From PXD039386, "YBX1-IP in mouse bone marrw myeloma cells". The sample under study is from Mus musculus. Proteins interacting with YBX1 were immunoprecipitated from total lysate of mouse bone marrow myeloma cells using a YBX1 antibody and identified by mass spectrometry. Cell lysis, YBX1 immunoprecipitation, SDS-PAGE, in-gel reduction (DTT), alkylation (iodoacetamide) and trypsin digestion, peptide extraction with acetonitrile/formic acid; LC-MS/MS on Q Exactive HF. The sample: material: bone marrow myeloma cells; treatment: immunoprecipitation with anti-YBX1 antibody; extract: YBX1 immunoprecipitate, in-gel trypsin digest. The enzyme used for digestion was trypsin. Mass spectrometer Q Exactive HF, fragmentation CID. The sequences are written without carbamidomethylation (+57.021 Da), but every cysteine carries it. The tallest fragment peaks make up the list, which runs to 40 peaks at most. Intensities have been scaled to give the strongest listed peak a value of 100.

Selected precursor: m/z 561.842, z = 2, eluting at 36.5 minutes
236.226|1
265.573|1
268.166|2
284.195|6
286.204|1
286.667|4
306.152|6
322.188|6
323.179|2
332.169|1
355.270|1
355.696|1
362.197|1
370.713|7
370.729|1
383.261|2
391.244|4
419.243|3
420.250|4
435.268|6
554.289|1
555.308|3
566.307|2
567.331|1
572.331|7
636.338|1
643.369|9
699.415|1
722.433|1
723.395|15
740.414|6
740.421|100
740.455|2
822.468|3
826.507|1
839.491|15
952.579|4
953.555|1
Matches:
* GLLVPAHIFR [very strong]
Mods: none | Elemental formula: C54H87N15O11 | Theoretical neutral mass: 1121.6709 Da | Intensity explained: 83% | Bond coverage: 7 of 9 | Protein match: Fibulin-2 (Fbln2, P37889) | Location: 1133-1142 | Peptide ends: one end was not made by the enzyme | Order taken from the database: G1-L2, F9-R10
Fragment matches:
| m/z | ion |
|---|---|
| 268.166 | internal VPA |
| 284.195 | b3+ |
| 322.188 | y2+ |
| 355.270 | a4+ |
| 362.197 | y6-NH3++ |
| 370.713 | y6++ |
| 383.261 | b4+ |
| 419.243 | internal PAHI |
| 420.250 | y7++ |
| 435.268 | y3+ |
| 555.308 | y4-NH3+ |
| 566.307 | internal PAHIF |
| 572.331 | y4+ |
| 643.369 | y5+ |
| 723.395 | y6-NH3+ |
| 740.421 | y6+ |
| 822.468 | y7-NH3+ |
| 839.491 | y7+ |
| 952.579 | y8+ |